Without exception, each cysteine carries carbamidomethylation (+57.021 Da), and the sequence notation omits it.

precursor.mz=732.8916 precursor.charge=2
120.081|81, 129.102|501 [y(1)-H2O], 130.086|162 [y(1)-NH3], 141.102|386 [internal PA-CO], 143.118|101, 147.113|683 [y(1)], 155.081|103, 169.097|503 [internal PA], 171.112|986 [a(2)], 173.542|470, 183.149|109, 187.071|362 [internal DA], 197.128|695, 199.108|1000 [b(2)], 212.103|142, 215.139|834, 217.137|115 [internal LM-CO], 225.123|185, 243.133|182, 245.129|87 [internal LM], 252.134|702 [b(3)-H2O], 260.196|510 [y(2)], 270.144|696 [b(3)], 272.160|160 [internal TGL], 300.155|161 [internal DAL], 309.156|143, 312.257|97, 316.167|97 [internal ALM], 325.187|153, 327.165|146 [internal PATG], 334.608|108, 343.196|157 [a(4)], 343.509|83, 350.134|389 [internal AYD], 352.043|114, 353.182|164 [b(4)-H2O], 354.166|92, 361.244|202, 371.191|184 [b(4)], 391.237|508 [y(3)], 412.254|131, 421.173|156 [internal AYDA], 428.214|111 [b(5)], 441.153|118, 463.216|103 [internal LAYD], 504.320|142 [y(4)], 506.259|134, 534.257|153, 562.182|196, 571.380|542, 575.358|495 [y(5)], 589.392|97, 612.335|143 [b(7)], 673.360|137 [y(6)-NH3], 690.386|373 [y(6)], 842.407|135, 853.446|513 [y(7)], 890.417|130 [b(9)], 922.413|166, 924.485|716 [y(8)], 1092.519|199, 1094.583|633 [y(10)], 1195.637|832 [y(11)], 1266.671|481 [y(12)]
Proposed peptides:
* TPATGLAYDALMLK (prob. 99%)
Chemical formula: C66H109N15O20S
Calculated mass: 1463.7694 Da
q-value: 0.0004
Neutral mass: 1463.769 Da

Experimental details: The peptides come from proteins digested with trypsin. Run on Orbitrap Fusion.